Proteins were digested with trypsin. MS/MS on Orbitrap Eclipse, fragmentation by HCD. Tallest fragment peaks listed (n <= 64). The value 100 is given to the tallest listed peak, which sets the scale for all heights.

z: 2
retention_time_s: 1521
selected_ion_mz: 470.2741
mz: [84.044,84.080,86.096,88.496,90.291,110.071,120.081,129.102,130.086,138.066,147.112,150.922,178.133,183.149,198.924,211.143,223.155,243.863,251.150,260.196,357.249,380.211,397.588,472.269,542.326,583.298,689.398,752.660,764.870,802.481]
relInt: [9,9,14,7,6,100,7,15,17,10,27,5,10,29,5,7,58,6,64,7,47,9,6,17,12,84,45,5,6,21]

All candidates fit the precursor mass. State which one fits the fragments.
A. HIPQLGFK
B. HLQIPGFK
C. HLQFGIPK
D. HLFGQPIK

D
Matched b and y fragment ions: 4 for A, 4 for B, 6 for C and 8 for D.

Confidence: firm
What each peak is: 110.071: H immonium; 583.298: b5; 251.150: b2; 223.155: a2; 357.249: y3; 689.398: y6; 183.149: internal-PI-CO; 147.112: y1; 802.481: y7; 130.086: y1-NH3; 129.102: y1-H2O; 86.096: L/I immonium; 542.326: y5; 380.211: b3-H2O; 84.080: K-NH3 immonium; 84.044: Q-NH3 immonium; 260.196: y2; 211.143: internal-PI; 120.081: F immonium